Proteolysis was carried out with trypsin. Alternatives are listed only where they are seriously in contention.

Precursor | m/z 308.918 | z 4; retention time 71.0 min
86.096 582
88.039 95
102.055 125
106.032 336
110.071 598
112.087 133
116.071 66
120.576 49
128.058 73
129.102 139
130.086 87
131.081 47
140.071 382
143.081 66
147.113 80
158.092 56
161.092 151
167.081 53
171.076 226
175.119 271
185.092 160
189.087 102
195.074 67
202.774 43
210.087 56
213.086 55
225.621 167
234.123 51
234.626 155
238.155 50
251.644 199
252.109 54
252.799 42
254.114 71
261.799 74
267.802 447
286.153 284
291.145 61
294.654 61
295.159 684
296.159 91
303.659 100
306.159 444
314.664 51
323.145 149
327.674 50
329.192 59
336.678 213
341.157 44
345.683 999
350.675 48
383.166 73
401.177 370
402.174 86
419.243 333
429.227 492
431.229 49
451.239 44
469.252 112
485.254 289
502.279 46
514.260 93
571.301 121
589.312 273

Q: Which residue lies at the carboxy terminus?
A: Lysine, i.e. K.

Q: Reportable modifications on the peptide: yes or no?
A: No.

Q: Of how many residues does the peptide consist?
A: The peptide has 11 residues.

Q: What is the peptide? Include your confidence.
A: REDLIHGGAHK (0.99)

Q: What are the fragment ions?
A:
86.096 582 imm L/I
88.039 95 imm D
102.055 125 imm E
106.032 336 none
110.071 598 imm H
112.087 133 imm R-NH3
116.071 66 none
120.576 49 none
128.058 73 none
129.102 139 y1-H2O
130.086 87 y1-NH3
131.081 47 none
140.071 382 none
143.081 66 none
147.113 80 y1
158.092 56 none
161.092 151 none
167.081 53 none
171.076 226 none
175.119 271 none
185.092 160 none
189.087 102 none
195.074 67 none
202.774 43 y6+++
210.087 56 none
213.086 55 none
225.621 167 none
234.123 51 none
234.626 155 none
238.155 50 none
251.644 199 none
252.109 54 HGG internal
252.799 42 none
254.114 71 none
261.799 74 none
267.802 447 none
286.153 284 b2
291.145 61 none
294.654 61 none
295.159 684 none
296.159 91 none
303.659 100 y6++
306.159 444 none
314.664 51 none
323.145 149 HGGA internal
327.674 50 none
329.192 59 none
336.678 213 none
341.157 44 none
345.683 999 none
350.675 48 none
383.166 73 b3-H2O
401.177 370 b3
402.174 86 none
419.243 333 none
429.227 492 none
431.229 49 none
451.239 44 none
469.252 112 y5
485.254 289 none
502.279 46 none
514.260 93 b4
571.301 121 none
589.312 273 none

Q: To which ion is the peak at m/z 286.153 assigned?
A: The m/z 286.153 peak is b2, meaning the first 2 residues (RE), charge 1+.